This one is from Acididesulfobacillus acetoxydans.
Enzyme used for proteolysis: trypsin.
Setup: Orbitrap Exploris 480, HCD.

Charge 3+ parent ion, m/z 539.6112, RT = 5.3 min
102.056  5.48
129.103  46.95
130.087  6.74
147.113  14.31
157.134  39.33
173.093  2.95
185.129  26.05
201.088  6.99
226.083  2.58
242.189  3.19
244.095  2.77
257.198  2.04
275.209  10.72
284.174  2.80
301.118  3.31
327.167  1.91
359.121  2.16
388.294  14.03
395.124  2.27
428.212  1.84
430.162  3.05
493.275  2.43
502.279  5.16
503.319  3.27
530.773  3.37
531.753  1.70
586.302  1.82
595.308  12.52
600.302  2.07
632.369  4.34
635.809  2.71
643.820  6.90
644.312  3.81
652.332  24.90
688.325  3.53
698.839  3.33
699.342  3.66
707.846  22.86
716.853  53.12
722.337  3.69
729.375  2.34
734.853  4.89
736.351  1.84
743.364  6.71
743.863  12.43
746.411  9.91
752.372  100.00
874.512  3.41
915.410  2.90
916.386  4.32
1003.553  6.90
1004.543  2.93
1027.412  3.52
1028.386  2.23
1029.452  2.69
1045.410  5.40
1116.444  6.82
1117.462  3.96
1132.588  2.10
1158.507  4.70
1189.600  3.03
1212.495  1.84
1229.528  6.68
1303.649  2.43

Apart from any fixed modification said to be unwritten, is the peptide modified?
No, there is none to report.

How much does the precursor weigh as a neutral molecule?
Computed: 1615.812 Da. Method: (m/z − 1.00728) × 3.

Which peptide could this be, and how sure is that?
LAENGEEKNEDIKK
Assignment confidence: 0.99

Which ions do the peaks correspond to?
752.37 = y13(2+); 716.85 = y12(2+); 129.10 = y1-18; 157.13 = a2; 185.13 = b2; 652.33 = y11(2+); 707.85 = y12-18(2+); 147.11 = y1; 388.29 = y3; 595.31 = y10(2+); 743.86 = y13-17(2+); 275.21 = y2; 746.41 = y6; 201.09 = internal-AE; 643.82 = y11-17(2+); 1003.55 = y8; 130.09 = y1-17; 743.36 = y13-18(2+); 1229.53 = b11; 102.06 = immonium E; 502.28 = y8(2+); 632.37 = y5; 874.51 = y7; 301.12 = internal-ENG; 503.32 = y4; 242.19 = internal-IK; 430.16 = internal-ENGE; 1189.60 = y10; 173.09 = internal-AE-28; 244.10 = internal-EN; 226.08 = internal-EN-18; 1303.65 = y11; 493.28 = y8-18(2+); 729.38 = y6-17; 359.12 = internal-NED; 1132.59 = y9; 257.20 = y2-18; 428.21 = b4; 1212.50 = b11-17; 586.30 = y10-18(2+)

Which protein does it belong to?
Endonuclease, Uma2 (Restriction endonuclease fold) (DEACI_0121, A0A8S0Y1I0), residues 72 to 85.

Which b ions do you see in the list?
b2, b4 and b11.